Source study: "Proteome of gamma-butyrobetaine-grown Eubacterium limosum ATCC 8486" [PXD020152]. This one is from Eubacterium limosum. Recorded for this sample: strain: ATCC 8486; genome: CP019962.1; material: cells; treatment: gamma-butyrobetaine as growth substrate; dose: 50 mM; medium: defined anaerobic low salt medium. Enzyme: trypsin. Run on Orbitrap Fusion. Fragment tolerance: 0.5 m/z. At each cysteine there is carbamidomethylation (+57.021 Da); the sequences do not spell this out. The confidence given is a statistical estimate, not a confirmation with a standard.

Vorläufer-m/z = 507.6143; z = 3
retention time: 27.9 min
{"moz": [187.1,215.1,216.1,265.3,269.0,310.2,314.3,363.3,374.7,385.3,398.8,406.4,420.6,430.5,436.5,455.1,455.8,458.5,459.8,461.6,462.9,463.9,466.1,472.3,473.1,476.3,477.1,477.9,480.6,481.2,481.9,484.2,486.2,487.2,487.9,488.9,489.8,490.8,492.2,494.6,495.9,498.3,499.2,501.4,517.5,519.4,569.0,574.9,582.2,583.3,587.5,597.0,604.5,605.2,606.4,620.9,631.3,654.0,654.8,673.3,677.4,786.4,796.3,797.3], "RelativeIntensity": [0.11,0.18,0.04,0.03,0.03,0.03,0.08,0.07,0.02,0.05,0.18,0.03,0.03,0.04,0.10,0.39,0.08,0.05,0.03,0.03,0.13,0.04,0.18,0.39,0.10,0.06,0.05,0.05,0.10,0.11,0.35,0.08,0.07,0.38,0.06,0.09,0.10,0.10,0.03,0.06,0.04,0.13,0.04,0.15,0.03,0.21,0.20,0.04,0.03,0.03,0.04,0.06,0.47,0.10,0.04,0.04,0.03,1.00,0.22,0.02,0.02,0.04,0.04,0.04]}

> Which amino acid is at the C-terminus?
Arginine (R).

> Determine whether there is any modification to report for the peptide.
Negative.

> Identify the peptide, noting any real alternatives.
* TLVAVLKPYSNCR - confident

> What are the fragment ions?
654.0 is y11^2+; 604.5 is y10^2+; 519.4 is y8^2+; 569.0 is y9^2+; 215.1 is b2; 398.8 is y6^2+; 462.9 is y7^2+; 187.1 is a2; 436.5 is y11^3+; 314.3 is b3; 363.3 is b7^2+; 385.3 is b4; 796.3 is y6

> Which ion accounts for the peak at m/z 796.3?
For m/z 796.3, the assignment is y6: the last 6 residues (PYSNCR), charge 1+.